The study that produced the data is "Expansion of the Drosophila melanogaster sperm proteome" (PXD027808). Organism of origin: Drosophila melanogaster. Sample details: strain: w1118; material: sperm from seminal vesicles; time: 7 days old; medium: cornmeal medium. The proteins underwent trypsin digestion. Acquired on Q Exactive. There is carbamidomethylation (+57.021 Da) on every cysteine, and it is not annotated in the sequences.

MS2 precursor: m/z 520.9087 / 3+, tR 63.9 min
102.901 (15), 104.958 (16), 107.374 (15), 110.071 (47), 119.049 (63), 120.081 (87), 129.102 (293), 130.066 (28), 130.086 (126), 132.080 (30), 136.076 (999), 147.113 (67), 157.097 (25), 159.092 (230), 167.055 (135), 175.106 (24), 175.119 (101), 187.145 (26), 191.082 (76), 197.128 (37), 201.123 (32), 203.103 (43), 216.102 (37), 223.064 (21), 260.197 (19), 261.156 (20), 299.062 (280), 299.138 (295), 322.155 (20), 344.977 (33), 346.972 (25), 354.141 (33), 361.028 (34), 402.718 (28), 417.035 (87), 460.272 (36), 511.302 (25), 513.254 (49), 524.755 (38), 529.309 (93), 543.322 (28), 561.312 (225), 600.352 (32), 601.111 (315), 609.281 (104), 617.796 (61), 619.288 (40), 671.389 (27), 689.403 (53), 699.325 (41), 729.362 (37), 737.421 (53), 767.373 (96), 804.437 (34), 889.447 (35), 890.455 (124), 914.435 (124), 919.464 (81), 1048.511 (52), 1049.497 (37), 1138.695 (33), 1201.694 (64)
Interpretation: YYWEDDKTWVR (high, 99%)
Calculated monoisotopic mass: 1559.7045 Da | Mass error: -0.1 ppm | Share of listed intensity explained: 45% | Backbone bonds with an ion: 9 of 10 | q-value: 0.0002 | From protein: Dynein heavy chain at 62B (Dhc62B, Q7KVA7) | Protein positions: 1221-1231 | Precursor neutral mass: 1559.704 Da
Ion assignments: y1 175.119 | y3 460.272 | y4 561.312 | y5 689.403 | y6 804.437 | y6²⁺ 402.718 | y7 919.464 | y8 1048.511 | y8²⁺ 524.755 | y9²⁺ 617.796 | y10²⁺ 699.325 | y5-H2O 671.389 | y9-NH3²⁺ 609.281 | a2 299.138 | immonium Y 136.076 | immonium W 159.092